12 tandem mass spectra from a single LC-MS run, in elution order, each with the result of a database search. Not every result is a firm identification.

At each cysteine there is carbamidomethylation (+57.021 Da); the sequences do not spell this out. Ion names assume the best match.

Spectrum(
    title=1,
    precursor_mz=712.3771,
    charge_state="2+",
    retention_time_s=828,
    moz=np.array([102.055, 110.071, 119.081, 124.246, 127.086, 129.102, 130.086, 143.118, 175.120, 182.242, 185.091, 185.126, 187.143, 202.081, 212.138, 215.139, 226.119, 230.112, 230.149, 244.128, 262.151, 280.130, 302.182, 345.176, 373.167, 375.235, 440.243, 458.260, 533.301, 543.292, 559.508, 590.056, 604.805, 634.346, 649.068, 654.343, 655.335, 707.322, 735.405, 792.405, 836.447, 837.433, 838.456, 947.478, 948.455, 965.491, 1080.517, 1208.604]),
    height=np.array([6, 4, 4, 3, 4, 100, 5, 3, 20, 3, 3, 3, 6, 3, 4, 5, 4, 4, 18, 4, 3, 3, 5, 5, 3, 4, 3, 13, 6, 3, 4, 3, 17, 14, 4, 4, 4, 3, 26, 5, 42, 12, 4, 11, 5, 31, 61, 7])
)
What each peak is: y1+ +R = 175.120 | y2+ +S = 262.151 | y3+ +L = 375.235 | y5+ +GT = 533.301 | y6+ +T = 634.346 | y7+ +T = 735.405 | y8+ +T = 836.447 | y9+ +E = 965.491 | y10+ +D = 1080.517 | y11+ +K = 1208.604 | y11++ = 604.805 | y12++ +T = 655.335 | b2+ +LT = 215.139 | b4+ +KD = 458.260 | b9+ = 947.478 | y9-NH3+ = 948.455 | b4-H2O+ = 440.243 | a2+ = 187.143 | int(TK-H2O) = 212.138 | int(TK) = 230.149 | int(KD) = 244.128 | int(TKD) = 345.176 | immonium E = 102.055
Suggested sequence: LTKDETTTGTLSR as its M+1 isotope
ID confidence: 99%
Could also be: -
Matched intensity: 62% | Protein match: PDZ domain-containing protein (PHATRDRAFT_47657, B7G4F8) | Location: 463-475 | Species: Phaeodactylum tricornutum

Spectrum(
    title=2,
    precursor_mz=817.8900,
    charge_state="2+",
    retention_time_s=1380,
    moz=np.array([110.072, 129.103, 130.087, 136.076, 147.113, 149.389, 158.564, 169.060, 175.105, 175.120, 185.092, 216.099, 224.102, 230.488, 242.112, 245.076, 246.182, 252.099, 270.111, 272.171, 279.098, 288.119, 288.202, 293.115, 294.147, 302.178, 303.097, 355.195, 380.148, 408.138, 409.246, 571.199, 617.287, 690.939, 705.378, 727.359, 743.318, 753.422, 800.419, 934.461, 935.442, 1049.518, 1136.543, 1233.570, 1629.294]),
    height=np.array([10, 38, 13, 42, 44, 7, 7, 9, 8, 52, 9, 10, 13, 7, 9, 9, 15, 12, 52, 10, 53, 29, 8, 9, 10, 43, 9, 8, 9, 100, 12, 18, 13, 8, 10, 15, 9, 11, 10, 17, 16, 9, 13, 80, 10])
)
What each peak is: y1+ +R = 175.120 | y2+ +I = 288.202 | y6+ = 705.378 | y8+ +ND = 934.461 | y11+ +PSD = 1233.570 | y11++ = 617.287 | b3+ +EGT = 288.119 | b2-H2O+ = 169.060 | b3-H2O+ = 270.111
Suggested sequence: EGTLPSDNDTTTNIR as its M+1 isotope
ID confidence: 90%
Could also be: -
Matched intensity: 30% | Protein match: DOMON domain-containing protein (PHATR_33260, B5Y4T1) | Location: 36-50 | Species: Phaeodactylum tricornutum

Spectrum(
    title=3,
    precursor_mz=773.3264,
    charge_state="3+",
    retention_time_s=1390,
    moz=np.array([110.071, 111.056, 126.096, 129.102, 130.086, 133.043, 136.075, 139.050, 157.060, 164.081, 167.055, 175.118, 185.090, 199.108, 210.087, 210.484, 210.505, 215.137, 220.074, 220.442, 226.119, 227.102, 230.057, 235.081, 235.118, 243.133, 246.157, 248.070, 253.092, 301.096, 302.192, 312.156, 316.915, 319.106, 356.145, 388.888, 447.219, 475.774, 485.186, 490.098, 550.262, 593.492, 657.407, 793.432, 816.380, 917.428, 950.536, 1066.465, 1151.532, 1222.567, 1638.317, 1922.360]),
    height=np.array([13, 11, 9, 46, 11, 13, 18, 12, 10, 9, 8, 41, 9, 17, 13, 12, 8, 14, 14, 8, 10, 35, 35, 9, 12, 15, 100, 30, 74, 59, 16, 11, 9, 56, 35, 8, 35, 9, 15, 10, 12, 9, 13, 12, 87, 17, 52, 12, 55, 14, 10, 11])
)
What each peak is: y1+ +R = 175.118 | y2+ +A = 246.157 | y8+ = 816.380 | y9+ +T = 917.428 | y11+ +PH = 1151.532 | y12+ +A = 1222.567 | b2+ +CS = 248.070 | b3+ +A = 319.106 | b2-H2O+ = 230.057 | b3-H2O+ = 301.096 | a1+ = 133.043 | a2+ = 220.074 | int(TP) = 199.108 | int(PE) = 227.102 | int(PH) = 235.118 | int(PEE) = 356.145 | int(PEEE) = 485.186 | immonium H = 110.071 | immonium Y = 136.075
Suggested sequence: CSAPEEEYEAPHTPESAADAR as its M+1 isotope
ID confidence: 90%
Could also be: -
Matched intensity: 56% | Protein match: CW-type domain-containing protein (PTTT1_LOCUS5299, A0A8J9S2Q7) | Location: 219-239 | Species: Phaeodactylum tricornutum

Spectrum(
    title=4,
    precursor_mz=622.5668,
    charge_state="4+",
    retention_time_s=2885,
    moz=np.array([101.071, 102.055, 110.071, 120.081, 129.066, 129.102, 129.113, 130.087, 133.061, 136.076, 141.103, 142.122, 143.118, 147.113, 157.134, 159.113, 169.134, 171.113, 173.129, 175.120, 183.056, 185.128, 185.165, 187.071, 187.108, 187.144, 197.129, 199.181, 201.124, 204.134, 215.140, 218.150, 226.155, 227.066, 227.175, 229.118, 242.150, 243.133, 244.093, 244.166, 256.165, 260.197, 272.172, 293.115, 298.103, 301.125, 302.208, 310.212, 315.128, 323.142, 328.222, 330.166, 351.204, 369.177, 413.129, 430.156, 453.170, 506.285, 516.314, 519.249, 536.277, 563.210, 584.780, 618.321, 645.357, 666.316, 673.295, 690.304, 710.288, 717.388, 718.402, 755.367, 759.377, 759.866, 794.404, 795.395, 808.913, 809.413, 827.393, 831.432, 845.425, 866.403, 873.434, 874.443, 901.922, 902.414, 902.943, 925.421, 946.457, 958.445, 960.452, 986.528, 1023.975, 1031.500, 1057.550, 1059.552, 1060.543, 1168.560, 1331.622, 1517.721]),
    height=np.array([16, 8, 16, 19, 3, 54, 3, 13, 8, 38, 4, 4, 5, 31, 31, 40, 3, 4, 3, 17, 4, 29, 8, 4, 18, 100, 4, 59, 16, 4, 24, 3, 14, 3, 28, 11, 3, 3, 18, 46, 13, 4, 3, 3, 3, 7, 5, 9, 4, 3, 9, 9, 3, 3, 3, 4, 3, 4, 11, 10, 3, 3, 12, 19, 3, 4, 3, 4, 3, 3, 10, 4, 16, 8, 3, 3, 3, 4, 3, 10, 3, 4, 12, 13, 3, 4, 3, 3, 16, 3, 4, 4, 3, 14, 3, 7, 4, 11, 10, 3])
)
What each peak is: y1+ +K = 147.113 | y2+ +P = 244.166 | y5+ +GSK = 516.314 | y6+ +E = 645.357 | y9+ +DEA = 960.452 | y10+ +A = 1031.500 | y11+ +H = 1168.560 | y11++ = 584.780 | y12+ +Y = 1331.622 | y12++ = 666.316 | y14+ +SV = 1517.721 | y16++ +DV = 866.403 | y17++ +A = 901.922 | b2+ +II = 227.175 | b3+ +T = 328.222 | y1-H2O+ = 129.102 | y1-NH3+ = 130.087 | y2-H2O+ = 226.155 | b3-H2O+ = 310.212 | a2+ = 199.181 | int(DQA) = 315.128 | int(TID) = 330.166 | int(DQAD) = 430.156 | int(HADE) = 453.170 | immonium Q = 101.071 | immonium E = 102.055 | immonium H = 110.071 | immonium Y = 136.076
Suggested sequence: IITIDQADVSVYHADEAEGSKPK as its M+1 isotope
ID confidence: 98%
Could also be: -
Matched intensity: 41% | Protein match: Peptidase S59 domain-containing protein (PTTT1_LOCUS11406, A0A8J9T8E7) | Location: 834-856 | Species: Phaeodactylum tricornutum

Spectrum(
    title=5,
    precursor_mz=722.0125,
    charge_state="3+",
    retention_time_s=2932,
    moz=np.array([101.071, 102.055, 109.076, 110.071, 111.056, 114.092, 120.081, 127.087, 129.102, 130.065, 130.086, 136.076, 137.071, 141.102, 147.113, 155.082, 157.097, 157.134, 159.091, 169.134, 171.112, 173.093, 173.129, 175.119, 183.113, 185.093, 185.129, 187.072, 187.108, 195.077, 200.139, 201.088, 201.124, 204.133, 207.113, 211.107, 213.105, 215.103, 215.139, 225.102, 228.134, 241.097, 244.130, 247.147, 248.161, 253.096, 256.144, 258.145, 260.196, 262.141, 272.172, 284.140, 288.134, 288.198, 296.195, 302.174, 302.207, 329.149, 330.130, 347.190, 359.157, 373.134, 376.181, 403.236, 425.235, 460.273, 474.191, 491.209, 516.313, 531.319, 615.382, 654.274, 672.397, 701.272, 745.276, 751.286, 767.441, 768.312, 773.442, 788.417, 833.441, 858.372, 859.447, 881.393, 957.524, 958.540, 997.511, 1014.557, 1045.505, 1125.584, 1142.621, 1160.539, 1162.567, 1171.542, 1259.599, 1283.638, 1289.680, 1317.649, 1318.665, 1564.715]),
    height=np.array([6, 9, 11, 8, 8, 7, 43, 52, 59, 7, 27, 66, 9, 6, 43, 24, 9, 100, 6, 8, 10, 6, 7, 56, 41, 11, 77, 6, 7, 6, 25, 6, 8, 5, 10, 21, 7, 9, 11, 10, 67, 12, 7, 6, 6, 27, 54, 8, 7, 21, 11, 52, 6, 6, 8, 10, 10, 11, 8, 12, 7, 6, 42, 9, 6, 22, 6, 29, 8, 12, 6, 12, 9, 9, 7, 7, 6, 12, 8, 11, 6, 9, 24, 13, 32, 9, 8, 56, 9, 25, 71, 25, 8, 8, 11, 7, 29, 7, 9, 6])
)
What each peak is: y1+ +K = 147.113 | y2+ +D = 262.141 | y3+ +N = 376.181 | y4+ +N[Deamidated] = 491.209 | y5+ +Y = 654.274 | y6+ +N = 768.312 | y7+ +I = 881.393 | b2+ +LN = 228.134 | b11+ = 1283.638 | y1-H2O+ = 129.102 | y1-NH3+ = 130.086 | y2-H2O+ = 244.130 | y3-NH3+ = 359.157 | y4-NH3+ = 474.191 | y6-NH3+ = 751.286 | b2-NH3+ = 211.107 | a2+ = 200.139 | immonium E = 102.055 | immonium Y = 136.076
Suggested sequence: LNLEDNDRDVVINYN[Deamidated]NDK
ID confidence: 90%
Could also be: -
Precursor error: +3.5 ppm | Matched intensity: 27% | Protein match: Uncharacterized protein (PHATRDRAFT_49286, B7GA37) | Location: 191-208 | Species: Phaeodactylum tricornutum

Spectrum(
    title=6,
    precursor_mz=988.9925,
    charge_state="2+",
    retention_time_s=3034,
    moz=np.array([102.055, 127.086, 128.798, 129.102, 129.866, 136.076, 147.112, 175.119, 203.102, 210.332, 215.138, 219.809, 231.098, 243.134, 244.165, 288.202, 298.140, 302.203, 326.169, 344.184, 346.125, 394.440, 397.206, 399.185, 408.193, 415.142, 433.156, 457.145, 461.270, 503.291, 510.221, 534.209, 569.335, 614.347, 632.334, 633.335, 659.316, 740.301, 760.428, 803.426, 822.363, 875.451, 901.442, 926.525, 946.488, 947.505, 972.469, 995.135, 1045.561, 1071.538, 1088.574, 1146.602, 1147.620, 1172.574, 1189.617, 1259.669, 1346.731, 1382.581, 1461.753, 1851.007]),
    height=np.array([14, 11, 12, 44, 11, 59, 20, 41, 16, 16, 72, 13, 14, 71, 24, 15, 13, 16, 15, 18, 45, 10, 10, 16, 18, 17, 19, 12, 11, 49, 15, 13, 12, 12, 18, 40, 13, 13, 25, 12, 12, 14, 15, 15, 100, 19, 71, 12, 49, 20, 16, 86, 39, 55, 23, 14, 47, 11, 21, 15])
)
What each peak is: none made
Suggested sequence: none found

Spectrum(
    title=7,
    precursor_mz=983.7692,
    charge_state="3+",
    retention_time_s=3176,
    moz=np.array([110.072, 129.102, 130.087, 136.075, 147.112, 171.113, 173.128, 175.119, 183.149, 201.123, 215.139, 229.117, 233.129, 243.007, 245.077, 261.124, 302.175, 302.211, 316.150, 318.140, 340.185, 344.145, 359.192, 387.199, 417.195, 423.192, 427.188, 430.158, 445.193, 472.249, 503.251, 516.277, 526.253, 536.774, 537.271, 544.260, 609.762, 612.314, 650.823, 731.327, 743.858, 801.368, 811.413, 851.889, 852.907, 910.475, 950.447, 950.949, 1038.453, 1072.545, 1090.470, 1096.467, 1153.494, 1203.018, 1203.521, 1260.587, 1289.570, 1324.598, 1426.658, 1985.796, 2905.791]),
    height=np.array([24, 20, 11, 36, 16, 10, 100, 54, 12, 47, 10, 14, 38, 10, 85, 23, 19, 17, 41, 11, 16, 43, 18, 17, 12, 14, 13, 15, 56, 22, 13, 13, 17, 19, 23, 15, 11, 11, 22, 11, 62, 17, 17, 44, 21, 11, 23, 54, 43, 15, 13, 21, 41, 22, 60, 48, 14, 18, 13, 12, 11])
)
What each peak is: y1+ +R = 175.119 | y8++ = 472.249 | y9+ +E = 1072.545 | y9++ = 536.774 | y11++ +LD = 650.823 | y13++ +AD = 743.858 | y14++ +D = 801.368 | y15++ +T = 851.889 | y19++ = 1038.453 | y21++ +DD = 1153.494 | y22++ +V = 1203.018 | b2+ +SL = 201.123 | b3+ +D = 316.150 | b4+ +E = 445.193 | b5+ +V = 544.260 | b4-H2O+ = 427.188 | b5-H2O+ = 526.253 | a2+ = 173.128 | a4+ = 417.195 | int(LD) = 229.117 | int(DE) = 245.077 | int(DEV) = 344.145 | y9++ iso1 = 537.271 | y22++ iso1 = 1203.521
Suggested sequence: SLDEVVDDGSNDTDADLDEGEERPSLR as its M+1 isotope
ID confidence: 99%
Could also be: -
Matched intensity: 57% | Protein match: Uncharacterized protein (PTTT1_LOCUS14050, A0A8J9T9G9) | Location: 398-424 | Species: Phaeodactylum tricornutum

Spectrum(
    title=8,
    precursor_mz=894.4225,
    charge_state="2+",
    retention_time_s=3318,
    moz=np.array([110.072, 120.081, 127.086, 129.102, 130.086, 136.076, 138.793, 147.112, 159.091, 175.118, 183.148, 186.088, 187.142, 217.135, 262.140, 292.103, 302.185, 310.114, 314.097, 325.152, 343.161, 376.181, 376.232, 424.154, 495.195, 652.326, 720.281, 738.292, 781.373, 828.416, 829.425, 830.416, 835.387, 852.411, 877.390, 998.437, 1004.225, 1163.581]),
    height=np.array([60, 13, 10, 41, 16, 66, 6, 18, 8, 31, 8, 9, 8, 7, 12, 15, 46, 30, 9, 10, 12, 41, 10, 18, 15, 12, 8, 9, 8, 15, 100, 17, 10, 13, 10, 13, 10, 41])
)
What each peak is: y1+ +K = 147.112 | y2+ +D = 262.140 | y3+ +N = 376.181 | y5+ +YL = 652.326 | y6+ +E = 781.373 | y7+ +A = 852.411 | b3+ +GDH = 310.114 | b4+ +N = 424.154 | b5+ +A = 495.195 | y1-H2O+ = 129.102 | y1-NH3+ = 130.086 | y7-NH3+ = 835.387 | b3-H2O+ = 292.103 | b7-NH3+ = 720.281 | int(NA) = 186.088 | int(LND) = 343.161 | immonium H = 110.072 | immonium Y = 136.076
Suggested sequence: GDHNAQNVVAEYLNDK as its M+1 isotope
ID confidence: 98%
Could also be: -
Matched intensity: 51% | Protein match: RRM domain-containing protein (PTTT1_LOCUS4302, A0A8J9X176) | Location: 133-148 | Species: Phaeodactylum tricornutum

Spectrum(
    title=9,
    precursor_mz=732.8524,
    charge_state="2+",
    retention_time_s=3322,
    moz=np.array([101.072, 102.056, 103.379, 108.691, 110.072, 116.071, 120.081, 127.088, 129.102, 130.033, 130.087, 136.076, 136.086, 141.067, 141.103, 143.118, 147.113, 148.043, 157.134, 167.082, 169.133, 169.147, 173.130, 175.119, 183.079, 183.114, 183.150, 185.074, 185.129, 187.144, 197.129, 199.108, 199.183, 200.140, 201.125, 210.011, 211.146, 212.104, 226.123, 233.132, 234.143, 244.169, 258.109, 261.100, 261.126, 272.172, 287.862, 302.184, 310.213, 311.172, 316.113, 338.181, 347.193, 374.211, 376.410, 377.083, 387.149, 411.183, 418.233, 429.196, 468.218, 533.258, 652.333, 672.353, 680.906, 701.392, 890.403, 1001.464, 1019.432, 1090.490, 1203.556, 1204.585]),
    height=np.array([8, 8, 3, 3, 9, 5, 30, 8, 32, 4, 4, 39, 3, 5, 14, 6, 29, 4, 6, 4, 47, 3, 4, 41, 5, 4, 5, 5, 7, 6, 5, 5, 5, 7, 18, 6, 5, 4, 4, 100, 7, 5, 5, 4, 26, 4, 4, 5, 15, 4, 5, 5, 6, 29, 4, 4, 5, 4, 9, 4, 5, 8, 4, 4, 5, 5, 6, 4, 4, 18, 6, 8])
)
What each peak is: y1+ +K = 147.113 | y3+ +AE = 347.193 | y4+ +A = 418.233 | y5+ +D = 533.258 | y8+ +DLE = 890.403 | y10+ +AE = 1090.490 | b2+ +M[Oxidation]I = 261.126 | b3+ +L = 374.211 | y1-H2O+ = 129.102 | y1-NH3+ = 130.087 | b2-CH4SO+ = 197.129 | b3-CH4SO+ = 310.213 | a2+ = 233.132 | int(DAA) = 258.109 | int(AED) = 316.113 | int(EDAA) = 387.149 | int(LAED) = 429.196 | immonium E = 102.056
Suggested sequence: M[Oxidation]ILAEDLEDAAEK as its M+1 isotope
ID confidence: 99%
Could also be: -
Matched intensity: 42% | Protein match: Succinate--CoA ligase [ADP-forming] subunit beta, mitochondrial (PHATRDRAFT_26921, B7FXA2) | Location: 406-418 | Species: Phaeodactylum tricornutum

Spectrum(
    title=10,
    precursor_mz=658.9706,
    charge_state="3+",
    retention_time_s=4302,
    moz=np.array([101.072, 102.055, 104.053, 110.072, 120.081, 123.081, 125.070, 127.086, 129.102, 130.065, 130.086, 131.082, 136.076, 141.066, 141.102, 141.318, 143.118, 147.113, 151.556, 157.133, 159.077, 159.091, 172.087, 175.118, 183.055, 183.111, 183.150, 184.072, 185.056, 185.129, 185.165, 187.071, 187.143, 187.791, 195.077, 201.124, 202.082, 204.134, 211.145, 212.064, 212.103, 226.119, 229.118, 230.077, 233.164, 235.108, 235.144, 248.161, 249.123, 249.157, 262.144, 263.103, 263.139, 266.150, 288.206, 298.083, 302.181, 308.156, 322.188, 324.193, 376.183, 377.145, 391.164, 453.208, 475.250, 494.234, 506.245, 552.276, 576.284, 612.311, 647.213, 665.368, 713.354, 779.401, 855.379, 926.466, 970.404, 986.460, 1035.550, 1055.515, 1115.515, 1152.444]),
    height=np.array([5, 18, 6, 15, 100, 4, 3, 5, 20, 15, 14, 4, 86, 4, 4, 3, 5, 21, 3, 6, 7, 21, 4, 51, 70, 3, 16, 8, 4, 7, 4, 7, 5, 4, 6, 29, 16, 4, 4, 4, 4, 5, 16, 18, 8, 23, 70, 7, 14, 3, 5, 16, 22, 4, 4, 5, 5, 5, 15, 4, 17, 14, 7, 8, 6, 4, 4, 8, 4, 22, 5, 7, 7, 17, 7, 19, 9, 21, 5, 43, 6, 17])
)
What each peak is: y1+ +K = 147.113 | y3+ +ND = 376.183 | y4+ +V = 475.250 | y5+ +H = 612.311 | y6+ +T = 713.354 | y8+ +SW = 986.460 | y9+ +E = 1115.515 | b2+ +NP = 212.103 | y1-H2O+ = 129.102 | y1-NH3+ = 130.086 | b2-NH3+ = 195.077 | int(NFE) = 391.164 | immonium E = 102.055 | immonium H = 110.072 | immonium F = 120.081 | immonium W = 159.091
Suggested sequence: NPLDASNFESWTHVNDK as its M+1 isotope
ID confidence: 95%
Could also be: -
Matched intensity: 27% | Protein match: Uncharacterized protein (PHATRDRAFT_10865, B7FUN1) | Location: 288-304 | Species: Phaeodactylum tricornutum

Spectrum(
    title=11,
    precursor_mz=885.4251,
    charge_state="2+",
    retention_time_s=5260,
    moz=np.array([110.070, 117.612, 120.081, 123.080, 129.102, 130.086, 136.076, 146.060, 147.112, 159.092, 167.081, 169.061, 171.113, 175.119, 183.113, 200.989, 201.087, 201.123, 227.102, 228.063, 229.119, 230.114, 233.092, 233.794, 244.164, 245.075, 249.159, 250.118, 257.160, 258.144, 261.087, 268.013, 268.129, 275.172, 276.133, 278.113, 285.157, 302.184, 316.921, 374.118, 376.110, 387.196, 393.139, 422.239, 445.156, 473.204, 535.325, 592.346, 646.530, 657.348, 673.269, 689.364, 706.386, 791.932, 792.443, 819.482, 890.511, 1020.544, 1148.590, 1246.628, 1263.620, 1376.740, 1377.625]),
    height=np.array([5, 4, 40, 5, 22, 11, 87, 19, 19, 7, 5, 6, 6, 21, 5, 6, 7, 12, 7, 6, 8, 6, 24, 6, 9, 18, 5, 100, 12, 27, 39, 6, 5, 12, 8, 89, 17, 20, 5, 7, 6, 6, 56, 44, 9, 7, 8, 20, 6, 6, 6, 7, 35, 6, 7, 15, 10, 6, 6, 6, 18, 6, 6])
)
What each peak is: y1+ +K = 147.112 | y2+ +Q = 275.172 | y3+ +F = 422.239 | y4+ +L = 535.325 | y5+ +G = 592.346 | y6+ +N = 706.386 | y7+ +I = 819.482 | y8+ +A = 890.511 | y10+ +EE = 1148.590 | y11+ +D = 1263.620 | b2+ +NY = 278.113 | b3+ +D = 393.139 | y1-H2O+ = 129.102 | y1-NH3+ = 130.086 | y2-H2O+ = 257.160 | y2-NH3+ = 258.144 | y6-NH3+ = 689.364 | b2-NH3+ = 261.087 | b3-NH3+ = 376.110 | a2+ = 250.118 | int(GL) = 171.113 | int(EA) = 201.087 | int(DI-CO) = 201.123 | int(DI) = 229.119 | int(DE) = 245.075 | int(FQ) = 276.133 | int(ING) = 285.157 | int(DEE) = 374.118 | int(DEEA) = 445.156 | immonium F = 120.081 | immonium Y = 136.076
Suggested sequence: NYDIDEEAINGLFQK as its M+1 isotope
ID confidence: 99%
Could also be: -
Matched intensity: 76% | Protein match: Isocitrate dehydrogenase [NAD(+)] 1, mitochondrial (IDH1, B7G620) | Location: 496-510 | Species: Phaeodactylum tricornutum

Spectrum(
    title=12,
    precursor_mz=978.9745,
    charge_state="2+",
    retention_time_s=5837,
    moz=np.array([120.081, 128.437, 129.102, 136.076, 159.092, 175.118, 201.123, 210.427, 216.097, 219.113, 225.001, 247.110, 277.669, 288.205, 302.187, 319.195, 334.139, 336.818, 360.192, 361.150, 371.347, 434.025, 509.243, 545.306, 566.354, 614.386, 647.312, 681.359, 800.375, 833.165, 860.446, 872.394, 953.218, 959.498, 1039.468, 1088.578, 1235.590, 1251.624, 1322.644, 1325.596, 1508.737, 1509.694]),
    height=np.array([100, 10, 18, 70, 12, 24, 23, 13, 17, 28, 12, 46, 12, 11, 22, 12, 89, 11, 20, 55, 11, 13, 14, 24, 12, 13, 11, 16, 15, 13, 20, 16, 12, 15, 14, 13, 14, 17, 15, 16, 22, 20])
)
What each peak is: y1+ +R = 175.118 | y2+ +L = 288.205 | y4+ +QE = 545.306 | y7+ +LSD = 860.446 | y8+ +V = 959.498 | y9+ +E = 1088.578 | y10+ +Y = 1251.624 | y11+ +A = 1322.644 | y13+ +GE = 1508.737 | b2+ +FA = 219.113 | b3+ +D = 334.139 | int(LS) = 201.123 | immonium F = 120.081 | immonium Y = 136.076
Suggested sequence: FADIGEAYEVLSDQELR as its M+2 isotope
ID confidence: 99%
Could also be: -
Matched intensity: 50% | Protein match: J domain-containing protein (PTTT1_LOCUS52763, A0A8J9SIL8) | Location: 438-454 | Species: Phaeodactylum tricornutum

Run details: The origin of the sample is Phaeodactylum tricornutum. Recorded for this sample: strain: Pt1 CCMP2561; material: cells; time: 7 days. The peptides come from proteins digested with trypsin. Instrument used: Q Exactive HF. Fragmentation used: HCD.